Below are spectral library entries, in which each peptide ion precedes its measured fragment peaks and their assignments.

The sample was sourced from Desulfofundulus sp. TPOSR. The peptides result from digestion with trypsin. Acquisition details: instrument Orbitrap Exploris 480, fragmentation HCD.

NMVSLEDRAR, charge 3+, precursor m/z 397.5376
104.054 8 immonium M
110.072 9
112.088 3 immonium R-NH3
113.072 3
115.087 3
120.082 13
125.072 3
129.103 12
130.087 3
136.077 4
143.118 3
147.114 4
153.067 6
161.074 4
170.093 27
171.114 3
173.129 8
175.120 10 y1
184.044 5
187.109 6 int(VS)
201.633 15 y3^2
203.121 5
209.140 2
212.038 3
218.096 15 a2
229.066 7 b2-NH3
237.136 3
246.092 7 b2
246.158 12 y2
259.148 8 y4^2
311.110 4
323.669 6 y5^2
362.200 3
362.850 4
368.579 3
375.860 3
380.210 9 y6^2
386.189 5
401.201 3
415.224 3
423.727 100 y7^2
464.257 5 y8-H2O^2
464.756 5 y8-H2O^2 13C
473.261 73 y8^2
478.254 5
500.262 4 y4-NH3
503.836 8
507.288 6
538.783 9 y9^2
543.773 12
548.254 6
558.315 3
565.257 6
606.354 10
622.338 3
629.304 8 y5-NH3
657.376 3
662.277 3
680.289 26
681.268 4
681.381 8
742.380 3
772.436 5
829.424 7 y7-NH3
Chance of being right: 0.99

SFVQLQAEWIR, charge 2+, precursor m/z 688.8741
101.071 6 immonium Q
102.056 4 immonium E
104.054 6
117.103 3
120.081 34 immonium F
129.103 8
136.077 4
143.118 12
171.114 5
175.120 10 y1
177.102 5
183.151 3
185.166 3
187.146 2
199.109 5
207.114 36 a2
211.109 3
215.140 3
226.120 3
227.103 6
228.135 14 int(VQ)
233.165 8
235.109 40 b2
242.152 3 int(QL)
244.130 3
261.161 4
266.152 6
318.183 7
334.180 10 b3
351.205 3
353.183 3
372.227 5
462.236 6 b4
470.776 6
474.284 9 y3
513.284 8 y8-H2O^2
554.819 7
575.322 4 b5
579.788 12
603.346 100
635.306 4
674.366 28 y5
784.413 4 y6-H2O
785.406 4
801.930 7
802.424 46 y6
819.397 5
872.524 5
898.489 3 y7-NH3
915.509 50 y7
940.547 11
948.439 6
987.531 3
997.523 4
1011.584 4
1026.543 10 y8-NH3
1043.568 40 y8
1061.539 3
1107.597 3
1108.631 15
1110.624 3
1142.636 15 y9
1158.570 13
1215.632 5
Chance of being right: 0.99

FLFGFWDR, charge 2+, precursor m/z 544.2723
100.528 2
110.072 3
120.081 98 immonium F
120.092 4
129.103 5
155.082 4
159.094 5 immonium W
167.083 4
167.222 2
169.062 8
175.119 18 y1
177.103 3 int(FG-CO)
186.088 28
188.106 2
205.100 3 int(FG)
209.073 2
216.100 3
233.166 66 a2
261.161 17 b2
286.143 3
293.158 5
312.154 3 y4^2
331.127 8
361.755 3
385.171 3
394.703 3
476.225 7 y3
623.291 11 y4
646.294 3
680.318 53 y5
689.336 5
691.339 3
771.387 3
788.398 35
810.363 4 y6-NH3
827.387 100 y6
901.484 9
940.476 9 y7
Chance of being right: 0.99

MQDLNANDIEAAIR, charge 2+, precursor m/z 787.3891
102.055 8 immonium E
104.053 53 immonium M
110.072 14
120.081 9
129.103 45
136.063 10
136.077 36
149.075 28
175.119 25 y1
240.137 7
243.081 12 b2-NH3
244.094 20 int(QD)
260.107 40 b2
276.168 21
348.072 11
357.178 8 int(QDL)
359.239 9 y3
375.134 76 b3
430.280 19 y4
432.257 9
440.105 10
460.223 11 a4
488.220 9 b4
547.284 12
559.321 27 y5
585.237 10 b5-NH3
660.371 17
672.406 28 y6
710.416 8
712.863 8 y13-H2O^2
715.339 29
725.851 9
759.446 18
782.904 11
783.158 12
812.953 9
813.445 10
841.515 10
848.466 22
878.402 23
890.482 8
901.478 61 y8
905.982 38
958.536 13
970.031 14
970.521 15
972.513 59 y9
991.500 12
1008.076 10
1034.553 11
1035.041 9
1069.551 25
1070.574 9
1078.077 25
1078.561 29
1086.558 100 y10
1199.643 35 y11
1200.628 15
1207.547 11
1208.568 9
1281.770 9
1282.756 7
1297.651 11 y12-NH3
1314.671 83 y12
Chance of being right: 0.99

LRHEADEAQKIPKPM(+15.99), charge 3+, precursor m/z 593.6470
101.071 14 immonium Q
107.873 8
110.072 15 immonium H
123.143 8
127.656 10
129.103 97
147.113 8
199.109 10 y2-CH4SO
226.156 32 int(PK)
240.135 12
263.108 84 y2
303.179 22
331.409 10
361.686 20 b6^2
420.744 11
422.208 19
426.205 24 b7^2
451.742 13
461.725 25 b8^2
470.240 13
488.256 100 y4
501.272 10
511.767 12
525.759 16 b9^2
526.253 13
529.296 14 y9^2
536.294 10 b4
544.799 13
572.313 26 prec-CH4SO^3
581.288 20 b10-NH3^2
584.299 47
584.808 24
587.646 12 prec-H2O^3
587.974 22 prec-NH3^3
589.802 17 b10^2
601.339 36 y5
632.340 11
637.339 15 b11-H2O^2
646.342 28 b11^2
650.401 18
722.360 40 b6
729.435 29 y6
851.403 29 b7
873.446 21
922.441 24 b8
923.433 13
982.439 10
1050.494 33 b9
1291.698 11
Chance of being right: 0.99